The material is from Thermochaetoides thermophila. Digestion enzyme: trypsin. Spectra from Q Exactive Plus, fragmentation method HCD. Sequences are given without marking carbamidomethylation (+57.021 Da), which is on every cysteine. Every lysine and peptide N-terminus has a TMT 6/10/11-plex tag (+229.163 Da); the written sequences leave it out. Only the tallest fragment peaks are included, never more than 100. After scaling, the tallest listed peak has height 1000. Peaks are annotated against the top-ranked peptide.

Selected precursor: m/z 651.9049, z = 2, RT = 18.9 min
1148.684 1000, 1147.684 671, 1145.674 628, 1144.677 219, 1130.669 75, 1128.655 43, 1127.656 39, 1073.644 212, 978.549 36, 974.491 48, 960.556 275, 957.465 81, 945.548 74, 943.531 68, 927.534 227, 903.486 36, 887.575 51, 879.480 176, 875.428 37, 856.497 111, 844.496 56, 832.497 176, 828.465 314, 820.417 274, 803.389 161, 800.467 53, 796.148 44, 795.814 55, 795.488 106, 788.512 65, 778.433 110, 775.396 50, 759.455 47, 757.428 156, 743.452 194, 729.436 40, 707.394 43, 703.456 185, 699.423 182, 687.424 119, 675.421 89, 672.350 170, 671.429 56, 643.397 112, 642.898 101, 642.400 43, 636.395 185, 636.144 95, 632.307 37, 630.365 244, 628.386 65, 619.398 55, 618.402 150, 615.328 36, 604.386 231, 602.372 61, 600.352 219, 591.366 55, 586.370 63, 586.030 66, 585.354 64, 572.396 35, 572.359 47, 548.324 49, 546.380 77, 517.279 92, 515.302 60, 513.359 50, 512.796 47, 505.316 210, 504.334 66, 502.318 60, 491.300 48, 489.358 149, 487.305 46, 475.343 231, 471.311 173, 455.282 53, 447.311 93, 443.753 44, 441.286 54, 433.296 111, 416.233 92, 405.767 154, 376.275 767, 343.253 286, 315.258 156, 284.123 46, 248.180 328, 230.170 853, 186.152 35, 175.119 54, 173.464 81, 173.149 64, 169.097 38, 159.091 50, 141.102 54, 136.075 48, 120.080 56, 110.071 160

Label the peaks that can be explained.
376.28 y1 +K | 447.31 y2 +A | 546.38 y3 +V | 675.42 y4 +E | 788.51 y5 +L | 887.58 y6 +V | 416.23 b2 +GE | 515.30 b3 +V | 628.39 b4 +L | 757.43 b5 +E | 856.50 b6 +V | 927.53 b7 +A | 487.31 a3 | 729.44 a5 | 642.90 precursor-18^2 | 643.40 precursor-17^2 | 230.17 tag ion

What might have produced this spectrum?
GEVLEVAK 0.99
Likely interfering peptide: LNQPLPADDPASAGK/3 at m/z 651.37, with 433.30 y2 | 504.33 y3 | 585.35 b3 | 591.37 y4 | 759.46 y6 | 795.49 b5